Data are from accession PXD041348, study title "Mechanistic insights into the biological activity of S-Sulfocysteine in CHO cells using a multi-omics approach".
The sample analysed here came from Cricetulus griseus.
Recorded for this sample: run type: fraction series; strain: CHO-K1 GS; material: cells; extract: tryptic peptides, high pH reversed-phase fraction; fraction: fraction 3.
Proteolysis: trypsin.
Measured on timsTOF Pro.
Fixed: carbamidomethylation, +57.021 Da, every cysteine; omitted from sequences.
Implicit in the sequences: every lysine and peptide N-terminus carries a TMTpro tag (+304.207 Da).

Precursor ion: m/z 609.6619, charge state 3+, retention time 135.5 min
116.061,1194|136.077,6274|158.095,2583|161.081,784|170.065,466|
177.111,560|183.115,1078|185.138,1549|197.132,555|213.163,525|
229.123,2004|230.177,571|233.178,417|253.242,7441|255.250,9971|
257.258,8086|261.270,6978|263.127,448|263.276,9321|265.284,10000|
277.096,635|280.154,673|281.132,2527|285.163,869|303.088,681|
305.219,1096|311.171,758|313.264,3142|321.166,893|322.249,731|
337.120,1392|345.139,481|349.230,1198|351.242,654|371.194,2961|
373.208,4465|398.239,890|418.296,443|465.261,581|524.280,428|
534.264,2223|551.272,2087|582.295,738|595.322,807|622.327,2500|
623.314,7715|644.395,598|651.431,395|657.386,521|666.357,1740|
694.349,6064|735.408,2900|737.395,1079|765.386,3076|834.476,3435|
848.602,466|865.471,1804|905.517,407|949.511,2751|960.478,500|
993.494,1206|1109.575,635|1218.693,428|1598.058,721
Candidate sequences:
- CSAAALDVLANVYR (prob. 0.99)
PTMs: only the fixed ones
Elemental formula: C73[13C]7H132N20[15N]2O24S
Calculated monoisotopic mass: 1825.9681 Da
Intensity explained: 35%
Backbone bonds with an ion: 7 of 13
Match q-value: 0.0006
Observed mass: 1825.964 Da
Stretches of unproven order: C1-A3, A10-R14
Fragment annotation:
136.077,imm. Y
158.095,y1-NH3
161.081,y2-NH3++
371.194,AALD internal
398.239,VLAN internal
524.280,a2
534.264,b2-H2O
595.322,a3
622.327,y5
623.314,b3
666.357,a4
694.349,b4
735.408,y6
737.395,a5
765.386,b5
834.476,y7
949.511,y8
993.494,b7